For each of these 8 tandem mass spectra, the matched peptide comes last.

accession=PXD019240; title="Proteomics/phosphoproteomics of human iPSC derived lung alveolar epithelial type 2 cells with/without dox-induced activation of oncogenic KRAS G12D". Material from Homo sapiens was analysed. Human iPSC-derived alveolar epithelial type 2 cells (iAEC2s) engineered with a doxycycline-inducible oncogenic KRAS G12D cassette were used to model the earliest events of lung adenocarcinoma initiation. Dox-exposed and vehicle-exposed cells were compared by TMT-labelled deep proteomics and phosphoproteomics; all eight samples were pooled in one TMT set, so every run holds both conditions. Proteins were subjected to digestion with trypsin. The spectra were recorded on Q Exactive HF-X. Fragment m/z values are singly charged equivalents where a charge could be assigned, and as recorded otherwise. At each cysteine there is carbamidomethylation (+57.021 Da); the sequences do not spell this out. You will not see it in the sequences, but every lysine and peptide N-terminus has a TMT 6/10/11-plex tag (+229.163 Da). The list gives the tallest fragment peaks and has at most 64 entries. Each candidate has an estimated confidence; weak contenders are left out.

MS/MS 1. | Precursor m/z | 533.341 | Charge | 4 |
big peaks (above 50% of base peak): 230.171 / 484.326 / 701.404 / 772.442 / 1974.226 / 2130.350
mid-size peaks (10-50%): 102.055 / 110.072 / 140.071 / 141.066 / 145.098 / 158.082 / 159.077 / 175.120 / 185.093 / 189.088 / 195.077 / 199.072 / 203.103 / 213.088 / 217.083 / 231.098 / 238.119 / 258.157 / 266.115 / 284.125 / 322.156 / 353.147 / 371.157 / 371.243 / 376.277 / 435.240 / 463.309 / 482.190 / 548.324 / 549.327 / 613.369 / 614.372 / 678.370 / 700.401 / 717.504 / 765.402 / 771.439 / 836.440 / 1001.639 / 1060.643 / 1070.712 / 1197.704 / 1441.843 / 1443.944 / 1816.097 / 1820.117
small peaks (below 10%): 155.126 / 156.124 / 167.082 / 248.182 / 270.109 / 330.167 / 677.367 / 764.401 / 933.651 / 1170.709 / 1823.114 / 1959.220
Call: KSAISDHLKSK, 90%
Theoretical neutral mass: 2129.3344 Da
Bonds covered: 4 of 10
Organism: Homo sapiens
Peaks accounted for:
  110.072 imm H
  230.171 cleaved tag
  376.277 y1
  463.309 y2
  717.504 a3
  933.651 y4
  1060.643 b6
  1070.712 y5
  1197.704 b7
  2130.350 parent

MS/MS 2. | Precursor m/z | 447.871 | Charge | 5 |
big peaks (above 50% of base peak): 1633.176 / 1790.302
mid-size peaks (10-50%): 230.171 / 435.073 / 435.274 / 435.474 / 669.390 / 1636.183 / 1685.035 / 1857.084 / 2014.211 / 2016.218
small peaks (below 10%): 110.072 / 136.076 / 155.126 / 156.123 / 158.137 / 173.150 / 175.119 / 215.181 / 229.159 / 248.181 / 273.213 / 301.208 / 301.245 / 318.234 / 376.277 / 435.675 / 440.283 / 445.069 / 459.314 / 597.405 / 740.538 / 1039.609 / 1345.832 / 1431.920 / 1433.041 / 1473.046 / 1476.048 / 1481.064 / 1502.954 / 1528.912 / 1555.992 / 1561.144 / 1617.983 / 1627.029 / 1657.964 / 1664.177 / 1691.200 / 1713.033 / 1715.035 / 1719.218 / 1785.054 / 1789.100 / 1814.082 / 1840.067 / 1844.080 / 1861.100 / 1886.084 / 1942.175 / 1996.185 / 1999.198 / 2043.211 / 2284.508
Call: ARPDAEKKEM[Oxidation]K, 90%
Theoretical neutral mass: 2234.3228 Da
Bonds covered: 5 of 10
Organism: Homo sapiens
Peaks accounted for:
  229.159 b2^2+
  230.171 cleaved tag
  273.213 a1
  301.208 b1
  376.277 y1
  435.073 parent-CH4SO^5+
  435.274 parent-CH4SO^5+ M+1
  435.474 parent-CH4SO^5+ M+2
  435.675 parent-CH4SO^5+ M+3
  440.283 b2-NH3
  459.314 y2-CH4SO
  669.390 b4
  1431.920 y6-CH4SO
  1502.954 y7-CH4SO
  1617.983 y8-CH4SO
  1685.035 a9
  1713.033 b9
  1715.035 y9-CH4SO

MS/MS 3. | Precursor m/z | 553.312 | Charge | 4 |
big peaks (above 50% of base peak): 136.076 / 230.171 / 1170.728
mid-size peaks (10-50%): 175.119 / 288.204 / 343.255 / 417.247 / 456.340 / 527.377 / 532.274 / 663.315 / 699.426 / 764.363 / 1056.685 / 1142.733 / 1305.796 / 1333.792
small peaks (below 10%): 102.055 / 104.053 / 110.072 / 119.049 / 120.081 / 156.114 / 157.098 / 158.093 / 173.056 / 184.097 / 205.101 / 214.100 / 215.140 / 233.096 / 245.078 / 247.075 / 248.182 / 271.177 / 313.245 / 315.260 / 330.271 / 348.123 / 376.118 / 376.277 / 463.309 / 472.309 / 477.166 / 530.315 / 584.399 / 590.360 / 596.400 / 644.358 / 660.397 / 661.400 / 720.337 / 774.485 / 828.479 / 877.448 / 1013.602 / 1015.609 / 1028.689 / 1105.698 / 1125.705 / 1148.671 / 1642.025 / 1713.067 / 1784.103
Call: ILAGDKNYITMDELR, 99%
Theoretical neutral mass: 2209.2182 Da
Bonds covered: 14 of 14
Organism: Homo sapiens
Peaks accounted for:
  102.055 imm E
  104.053 imm M
  136.076 imm Y
  158.093 y1-NH3
  173.056 internal GD
  175.119 y1
  205.101 internal TM-CO
  215.140 internal IT
  230.171 cleaved tag
  233.096 internal TM
  245.078 internal DE
  247.075 internal MD
  271.177 y2-NH3
  288.204 y2
  315.260 a1
  343.255 b1
  348.123 internal TMD
  376.118 internal MDE
  417.247 y3
  456.340 b2
  472.309 internal KN
  477.166 internal TMDE
  527.377 b3
  530.315 internal GDK
  532.274 y4
  584.399 b4
  644.358 internal GDKN
  663.315 y5
  699.426 b5
  764.363 y6
  877.448 y7
  1028.689 a6
  1056.685 b6
  1142.733 a7
  1170.728 b7
  1305.796 a8
  1333.792 b8

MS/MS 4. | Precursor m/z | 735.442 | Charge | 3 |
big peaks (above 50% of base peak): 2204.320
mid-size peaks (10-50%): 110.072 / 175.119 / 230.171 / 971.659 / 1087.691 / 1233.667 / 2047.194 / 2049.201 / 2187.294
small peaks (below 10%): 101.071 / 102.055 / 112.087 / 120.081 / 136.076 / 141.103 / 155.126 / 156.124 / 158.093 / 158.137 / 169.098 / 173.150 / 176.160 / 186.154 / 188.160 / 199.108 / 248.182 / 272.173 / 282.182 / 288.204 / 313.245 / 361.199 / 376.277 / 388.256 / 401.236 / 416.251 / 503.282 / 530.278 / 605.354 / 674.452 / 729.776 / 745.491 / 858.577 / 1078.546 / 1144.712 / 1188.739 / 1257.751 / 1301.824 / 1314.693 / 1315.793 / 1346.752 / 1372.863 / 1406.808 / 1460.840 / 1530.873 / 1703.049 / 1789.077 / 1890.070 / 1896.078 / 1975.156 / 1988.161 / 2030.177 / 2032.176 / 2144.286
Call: WSSKGNDIIAAAKR, 99%
Theoretical neutral mass: 2203.3046 Da
Bonds covered: 8 of 13
Organism: Homo sapiens
Peaks accounted for:
  112.087 imm R-NH3
  158.093 y1-NH3
  175.119 y1
  230.171 cleaved tag
  388.256 a1
  416.251 b1
  503.282 b2
  674.452 y4
  729.776 parent-NH3^3+
  745.491 y5
  858.577 y6
  971.659 y7
  1233.667 b7
  1257.751 y10
  1346.752 b8
  1530.873 b10
  1789.077 y13
  2204.320 parent

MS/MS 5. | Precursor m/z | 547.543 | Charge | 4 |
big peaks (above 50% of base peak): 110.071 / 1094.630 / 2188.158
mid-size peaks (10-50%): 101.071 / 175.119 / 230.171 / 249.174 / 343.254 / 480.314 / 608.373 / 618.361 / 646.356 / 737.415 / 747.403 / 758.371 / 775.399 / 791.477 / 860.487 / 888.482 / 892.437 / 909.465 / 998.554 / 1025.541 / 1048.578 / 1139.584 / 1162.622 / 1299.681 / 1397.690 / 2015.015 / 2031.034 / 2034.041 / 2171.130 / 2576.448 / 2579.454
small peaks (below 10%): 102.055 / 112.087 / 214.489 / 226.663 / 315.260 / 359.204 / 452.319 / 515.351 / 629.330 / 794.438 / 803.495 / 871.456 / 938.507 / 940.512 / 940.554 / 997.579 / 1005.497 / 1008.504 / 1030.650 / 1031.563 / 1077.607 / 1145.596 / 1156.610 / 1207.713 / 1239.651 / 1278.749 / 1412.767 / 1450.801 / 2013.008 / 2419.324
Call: RMEELHNQEMQKR, 99%
Theoretical neutral mass: 2186.1454 Da
Bonds covered: 7 of 12
Organism: Homo sapiens
Peaks accounted for:
  101.071 imm Q
  102.055 imm E
  110.071 imm H
  112.087 imm R-NH3
  175.119 y1
  230.171 cleaved tag
  515.351 y2-NH3
  618.361 a3
  629.330 b3-NH3
  646.356 b3
  747.403 a4
  758.371 b4-NH3
  775.399 b4
  791.477 y4
  860.487 a5
  871.456 b5-NH3
  888.482 b5
  892.437 y12-H2O^2+
  1025.541 b6
  1048.578 y6
  1139.584 b7
  1145.596 y7-NH3
  1162.622 y7
  1299.681 y8
  1412.767 y9

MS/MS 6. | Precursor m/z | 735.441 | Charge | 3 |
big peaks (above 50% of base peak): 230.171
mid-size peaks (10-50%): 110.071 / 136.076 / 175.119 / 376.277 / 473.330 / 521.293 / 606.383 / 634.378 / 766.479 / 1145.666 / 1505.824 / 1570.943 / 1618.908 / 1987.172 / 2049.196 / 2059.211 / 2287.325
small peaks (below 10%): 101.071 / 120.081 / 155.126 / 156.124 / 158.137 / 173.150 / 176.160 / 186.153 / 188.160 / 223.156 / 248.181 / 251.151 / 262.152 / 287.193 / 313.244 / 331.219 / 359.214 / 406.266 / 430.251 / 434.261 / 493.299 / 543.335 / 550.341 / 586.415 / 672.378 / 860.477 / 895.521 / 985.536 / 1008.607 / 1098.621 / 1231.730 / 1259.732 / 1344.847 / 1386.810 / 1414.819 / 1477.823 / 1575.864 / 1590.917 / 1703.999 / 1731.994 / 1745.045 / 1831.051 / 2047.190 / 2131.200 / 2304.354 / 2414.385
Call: GFSIPECQKLLPK, 99%
Theoretical neutral mass: 2203.3007 Da
Bonds covered: 9 of 12
Organism: Homo sapiens
Peaks accounted for:
  101.071 imm Q
  120.081 imm F
  230.171 cleaved tag
  287.193 b1
  376.277 y1
  406.266 a2
  434.261 b2
  473.330 y2
  493.299 a3
  521.293 b3
  586.415 y3
  606.383 a4
  634.378 b4
  860.477 b6
  985.536 internal PECQKL
  1344.847 y7
  1477.823 a9
  1505.824 b9
  1570.943 y9
  1590.917 a10
  1618.908 b10
  1703.999 a11
  1731.994 b11

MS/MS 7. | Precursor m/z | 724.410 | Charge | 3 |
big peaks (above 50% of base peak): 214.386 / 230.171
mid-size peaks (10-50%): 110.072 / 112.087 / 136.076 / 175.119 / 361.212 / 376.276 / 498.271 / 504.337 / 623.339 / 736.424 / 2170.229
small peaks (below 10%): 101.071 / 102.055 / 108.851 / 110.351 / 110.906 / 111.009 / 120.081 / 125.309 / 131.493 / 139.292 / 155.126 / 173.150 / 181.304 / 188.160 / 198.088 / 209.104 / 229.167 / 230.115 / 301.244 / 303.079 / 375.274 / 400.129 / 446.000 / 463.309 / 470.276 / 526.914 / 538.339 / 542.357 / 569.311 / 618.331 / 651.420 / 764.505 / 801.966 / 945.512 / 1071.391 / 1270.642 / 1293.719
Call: MHAPGKGLSQSALPYR, 90%
Theoretical neutral mass: 2170.2087 Da
Bonds covered: 4 of 15
Organism: Homo sapiens
Peaks accounted for:
  101.071 imm Q
  110.072 imm H
  112.087 imm R-NH3
  136.076 imm Y
  175.119 y1
  230.171 cleaved tag
  361.212 b1
  470.276 a2
  498.271 b2
  569.311 b3
  801.966 y13^2+

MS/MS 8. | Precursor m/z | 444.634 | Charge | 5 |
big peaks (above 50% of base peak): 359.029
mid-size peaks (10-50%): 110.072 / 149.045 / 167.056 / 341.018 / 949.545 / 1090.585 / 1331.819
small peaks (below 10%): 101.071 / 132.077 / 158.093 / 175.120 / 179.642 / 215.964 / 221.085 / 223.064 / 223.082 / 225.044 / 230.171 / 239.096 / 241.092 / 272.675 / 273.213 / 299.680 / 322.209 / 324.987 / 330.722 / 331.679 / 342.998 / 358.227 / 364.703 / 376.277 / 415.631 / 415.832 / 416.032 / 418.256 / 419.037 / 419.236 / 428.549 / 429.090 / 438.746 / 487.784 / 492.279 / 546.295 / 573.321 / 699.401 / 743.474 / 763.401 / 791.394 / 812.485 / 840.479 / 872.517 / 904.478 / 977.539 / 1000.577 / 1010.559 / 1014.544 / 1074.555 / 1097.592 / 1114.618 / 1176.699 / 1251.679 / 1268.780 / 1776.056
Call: RM[Oxidation]EELHNQEM[Oxidation]QKR, 90%
Theoretical neutral mass: 2218.1353 Da
Bonds covered: 6 of 12
Organism: Homo sapiens
Peaks accounted for:
  101.071 imm Q
  110.072 imm H
  158.093 y1-NH3
  175.120 y1
  230.171 cleaved tag
  322.209 y3-NH3^2+
  330.722 y3^2+
  331.679 b3^2+
  428.549 b8^3+
  743.474 y4-CH4SO
  763.401 a4
  791.394 b4
  840.479 b5-CH4SO
  872.517 y5-CH4SO
  904.478 b5
  977.539 b6-CH4SO
  1000.577 y6-CH4SO
  1114.618 y7-CH4SO
  1251.679 y8-CH4SO